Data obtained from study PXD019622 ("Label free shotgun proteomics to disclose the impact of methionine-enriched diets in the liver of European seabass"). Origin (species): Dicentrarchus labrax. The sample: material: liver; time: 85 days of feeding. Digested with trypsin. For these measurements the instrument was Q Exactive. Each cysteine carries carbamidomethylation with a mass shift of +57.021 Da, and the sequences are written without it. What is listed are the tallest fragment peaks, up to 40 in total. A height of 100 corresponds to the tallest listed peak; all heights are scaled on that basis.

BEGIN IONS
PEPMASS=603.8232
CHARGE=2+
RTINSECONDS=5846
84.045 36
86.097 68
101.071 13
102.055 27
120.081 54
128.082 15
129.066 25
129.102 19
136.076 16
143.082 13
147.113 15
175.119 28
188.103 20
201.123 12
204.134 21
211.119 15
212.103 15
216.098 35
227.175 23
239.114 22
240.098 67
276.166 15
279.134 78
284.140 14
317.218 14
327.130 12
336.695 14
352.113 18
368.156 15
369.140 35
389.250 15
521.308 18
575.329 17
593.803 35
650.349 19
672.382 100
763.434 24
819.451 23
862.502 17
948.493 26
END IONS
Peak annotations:
- 84.045: immonium E-18
- 86.097: immonium L/I
- 102.055: immonium E
- 120.081: immonium F
- 129.102: y1-18
- 147.113: y1
- 188.103: a2
- 204.134: y2
- 216.098: b2
- 317.218: y3
- 327.130: b3-18
- 521.308: y5
- 650.349: y6
- 763.434: y7
- 862.502: y8
Plausible peptides:
1) NTEVLEGFLGK	99%
Intensity explained: 37% | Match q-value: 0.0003 | Precursor neutral mass: 1205.632 Da | Order taken from the database: N1-T2, G7-F8
Probably mixed in: QQEFPWLTR (2+), giving y1 175.119, y2 276.166, y3 389.250, y4 575.329, y5 672.382, y6 819.451, y7 948.493